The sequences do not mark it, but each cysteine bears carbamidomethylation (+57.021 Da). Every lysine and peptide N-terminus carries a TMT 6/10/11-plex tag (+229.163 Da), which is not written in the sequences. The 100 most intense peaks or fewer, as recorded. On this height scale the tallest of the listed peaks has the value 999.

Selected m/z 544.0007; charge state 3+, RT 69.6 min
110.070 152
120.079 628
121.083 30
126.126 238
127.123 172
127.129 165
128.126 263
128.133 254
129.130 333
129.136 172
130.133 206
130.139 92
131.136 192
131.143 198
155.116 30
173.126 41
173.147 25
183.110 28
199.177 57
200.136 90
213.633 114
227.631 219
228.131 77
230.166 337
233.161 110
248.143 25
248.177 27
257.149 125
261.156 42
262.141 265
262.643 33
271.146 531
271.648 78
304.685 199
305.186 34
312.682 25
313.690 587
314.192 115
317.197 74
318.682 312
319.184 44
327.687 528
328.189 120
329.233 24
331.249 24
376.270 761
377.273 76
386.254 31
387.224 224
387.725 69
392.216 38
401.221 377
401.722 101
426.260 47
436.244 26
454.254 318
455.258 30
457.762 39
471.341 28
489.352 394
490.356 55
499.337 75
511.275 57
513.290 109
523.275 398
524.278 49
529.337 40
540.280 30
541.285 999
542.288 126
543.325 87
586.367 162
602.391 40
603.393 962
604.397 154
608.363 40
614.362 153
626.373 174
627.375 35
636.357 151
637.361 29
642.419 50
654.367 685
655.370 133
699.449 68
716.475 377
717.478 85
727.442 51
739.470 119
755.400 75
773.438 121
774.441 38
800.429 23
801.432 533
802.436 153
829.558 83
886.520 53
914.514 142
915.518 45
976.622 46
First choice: SHSIFLINIK
Certainty: high
Also possible: none
Modified residues: only the fixed ones
Molecular formula: C71[13C]8H130N16[15N]2O18
Monoisotopic mass: 1629.0020 Da
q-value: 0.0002
Observed mass: 1628.980 Da
Order not shown by the fragments: none
Ion assignments: 376.270 (y1) | 489.352 (y2) | 603.393 (y3) | 716.475 (y4) | 829.558 (y5) | 976.622 (y6) | 317.197 (b1) | 454.254 (b2) | 227.631 (b2^2+) | 541.285 (b3) | 271.146 (b3^2+) | 654.367 (b4) | 327.687 (b4^2+) | 801.432 (b5) | 401.221 (b5^2+) | 914.514 (b6) | 457.762 (b6^2+) | 471.341 (y2-18) | 586.367 (y3-17) | 699.449 (y4-17) | 436.244 (b2-18) | 523.275 (b3-18) | 262.141 (b3-18^2+) | 636.357 (b4-18) | 318.682 (b4-18^2+) | 392.216 (b5-18^2+) | 426.260 (a2) | 513.290 (a3) | 626.373 (a4) | 773.438 (a5) | 886.520 (a6) | 200.136 (internal IN-28) | 228.131 (internal IN) | 233.161 (internal IF-28) | 261.156 (internal IF) | 110.070 (immonium H) | 120.079 (immonium F) | 230.166 (tag ion) | 126.126 (tag reporter) | 127.123 (tag reporter) | 127.129 (tag reporter) | 128.126 (tag reporter) | 128.133 (tag reporter) | 129.130 (tag reporter) | 129.136 (tag reporter) | 130.133 (tag reporter) | 130.139 (tag reporter) | 131.136 (tag reporter) | 131.143 (tag reporter) | 121.083 (immonium F M+1) | 262.643 (b3-18^2+ M+1) | 271.648 (b3^2+ M+1) | 319.184 (b4-18^2+ M+1) | 328.189 (b4^2+ M+1) | 377.273 (y1 M+1) | 401.722 (b5^2+ M+1) | 455.258 (b2 M+1) | 490.356 (y2 M+1) | 524.278 (b3-18 M+1) | 542.288 (b3 M+1) | 604.397 (y3 M+1) | 627.375 (a4 M+1) | 637.361 (b4-18 M+1) | 655.370 (b4 M+1) | 717.478 (y4 M+1) | 774.441 (a5 M+1) | 802.436 (b5 M+1) | 915.518 (b6 M+1)
Likely also present: VVDPDHPLAALVR [z=3] - 529.337 (y5) | 543.325 (b3) | 642.419 (y6) | 739.470 (y7) | 755.400 (b5)

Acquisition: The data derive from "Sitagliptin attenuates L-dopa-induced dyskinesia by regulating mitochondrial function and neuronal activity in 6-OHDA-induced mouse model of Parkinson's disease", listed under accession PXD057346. The sample was sourced from Mus musculus. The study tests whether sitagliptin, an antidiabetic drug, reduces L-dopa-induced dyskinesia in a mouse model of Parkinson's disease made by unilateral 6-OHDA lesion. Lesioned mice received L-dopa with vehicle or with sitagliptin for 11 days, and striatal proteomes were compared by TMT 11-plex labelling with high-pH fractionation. Conditions of this sample: run type: fraction series; material: striatum; mixed conditions: vehicle + L-dopa and sitagliptin + L-dopa; fraction: fraction 07. Enzymatic digestion was performed using trypsin. Instrument: Orbitrap Exploris 240 (fragmentation by HCD).